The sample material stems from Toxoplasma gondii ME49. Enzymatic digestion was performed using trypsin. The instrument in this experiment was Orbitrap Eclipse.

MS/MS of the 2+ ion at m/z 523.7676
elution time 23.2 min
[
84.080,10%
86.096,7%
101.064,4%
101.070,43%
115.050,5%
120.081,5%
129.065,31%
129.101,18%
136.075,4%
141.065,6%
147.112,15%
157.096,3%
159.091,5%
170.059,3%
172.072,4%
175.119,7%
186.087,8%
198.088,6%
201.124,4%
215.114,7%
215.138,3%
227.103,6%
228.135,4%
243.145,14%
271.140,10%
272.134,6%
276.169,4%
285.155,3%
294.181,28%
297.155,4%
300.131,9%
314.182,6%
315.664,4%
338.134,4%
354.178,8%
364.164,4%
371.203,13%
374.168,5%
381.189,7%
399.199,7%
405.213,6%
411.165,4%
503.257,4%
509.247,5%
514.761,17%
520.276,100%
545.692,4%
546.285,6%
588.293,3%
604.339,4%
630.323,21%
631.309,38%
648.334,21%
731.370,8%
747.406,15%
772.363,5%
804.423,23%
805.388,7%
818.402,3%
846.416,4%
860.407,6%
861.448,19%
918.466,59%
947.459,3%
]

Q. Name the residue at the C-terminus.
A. Lysine [K].

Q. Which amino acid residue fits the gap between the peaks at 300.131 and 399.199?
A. Delta = 99.068; match: valine (V) (residue mass 99.068).

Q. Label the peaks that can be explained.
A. y1 +K (147.112); y2 +F (294.181); y4 +PE (520.276); y5 +Q (648.334); y6 +V (747.406); y7 +G (804.423); y8 +G (861.448); y9 +G (918.466); b2 +GA (129.065); b3 +G (186.087); b5 +GG (300.131); b6 +V (399.199); y1-H2O (129.101); y2-H2O (276.169); y3-H2O (405.213); y4-NH3 (503.257); y5-H2O (630.323); y5-NH3 (631.309); y5-H2O++ (315.664); b6-H2O (381.189); b7-H2O (509.247); a2 (101.070); a5 (272.134); a6 (371.203); parent-H2O++ (514.761); internal GG (115.050); internal GV (157.096); internal GGG (172.072); internal PE (227.103); internal VQ (228.135); internal GGGV (271.140); internal GVQ (285.155); internal PEF (374.168); imm(K-NH3) (84.080); imm(F) (120.081)

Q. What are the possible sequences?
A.
1. GAGGGVQPEFK (prob. 99%)

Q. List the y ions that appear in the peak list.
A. y1, y2, y4, y5, y6, y7, y8 and y9.

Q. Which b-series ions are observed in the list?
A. b2, b3, b5 and b6.